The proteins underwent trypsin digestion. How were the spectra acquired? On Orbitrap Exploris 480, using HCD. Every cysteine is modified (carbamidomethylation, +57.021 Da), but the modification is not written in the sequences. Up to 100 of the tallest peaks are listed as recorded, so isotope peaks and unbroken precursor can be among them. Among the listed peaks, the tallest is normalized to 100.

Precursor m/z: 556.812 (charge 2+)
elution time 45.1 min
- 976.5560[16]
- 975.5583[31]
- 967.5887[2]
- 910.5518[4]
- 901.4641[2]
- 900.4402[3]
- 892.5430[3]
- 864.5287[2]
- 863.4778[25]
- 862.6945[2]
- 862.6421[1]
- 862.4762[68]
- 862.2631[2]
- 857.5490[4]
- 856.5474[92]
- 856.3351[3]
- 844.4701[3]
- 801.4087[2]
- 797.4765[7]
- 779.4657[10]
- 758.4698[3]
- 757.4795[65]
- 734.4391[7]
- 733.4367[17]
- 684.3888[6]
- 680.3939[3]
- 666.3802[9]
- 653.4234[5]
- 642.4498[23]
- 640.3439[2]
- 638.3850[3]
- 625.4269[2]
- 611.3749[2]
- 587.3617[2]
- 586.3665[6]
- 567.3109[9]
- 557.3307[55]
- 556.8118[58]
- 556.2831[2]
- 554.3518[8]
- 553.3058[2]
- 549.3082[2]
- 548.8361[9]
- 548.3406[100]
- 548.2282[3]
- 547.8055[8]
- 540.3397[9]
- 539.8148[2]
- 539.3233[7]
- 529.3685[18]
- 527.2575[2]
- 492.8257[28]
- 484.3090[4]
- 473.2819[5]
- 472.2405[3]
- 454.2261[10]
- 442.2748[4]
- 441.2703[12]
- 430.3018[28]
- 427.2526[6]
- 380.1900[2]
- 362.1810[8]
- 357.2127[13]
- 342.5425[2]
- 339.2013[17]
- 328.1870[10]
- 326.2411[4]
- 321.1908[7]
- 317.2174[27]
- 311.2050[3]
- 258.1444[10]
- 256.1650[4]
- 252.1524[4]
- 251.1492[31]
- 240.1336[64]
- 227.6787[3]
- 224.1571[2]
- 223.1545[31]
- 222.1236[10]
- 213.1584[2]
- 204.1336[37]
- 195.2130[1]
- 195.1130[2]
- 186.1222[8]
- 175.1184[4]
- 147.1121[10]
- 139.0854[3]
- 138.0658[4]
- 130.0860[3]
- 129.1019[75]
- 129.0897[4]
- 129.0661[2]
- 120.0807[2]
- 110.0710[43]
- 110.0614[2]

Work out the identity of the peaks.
{"110.0710": "Imm-H", "120.0807": "Imm-F", "175.1184": "y1", "223.1545": "a2", "224.1571": "a2 iso1", "251.1492": "b2", "252.1524": "b2 iso1", "362.1810": "b3-H2O", "380.1900": "b3", "473.2819": "y4", "527.2575": "b4", "547.8055": "prec-H2O++", "556.8118": "prec++", "586.3665": "y5", "640.3439": "b5", "733.4367": "y6", "734.4391": "y6 iso1", "844.4701": "y7-H2O", "862.4762": "y7", "863.4778": "y7 iso1", "975.5583": "y8", "976.5560": "y8 iso1"}

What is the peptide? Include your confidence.
#1 HLEFLGQLR (near certain, 99%)
Further peaks fit a co-eluting peptide: EKVDLVLLGK, charge 2, m/z 557.34; its peaks: y1 147.1121, y2 204.1336, b2 258.1444, y3 317.2174, b3 357.2127, y4 430.3018, b4 472.2405, y5 529.3685, y6 642.4498, b6 684.3888, y7 757.4795, b7 797.4765, y8 856.5474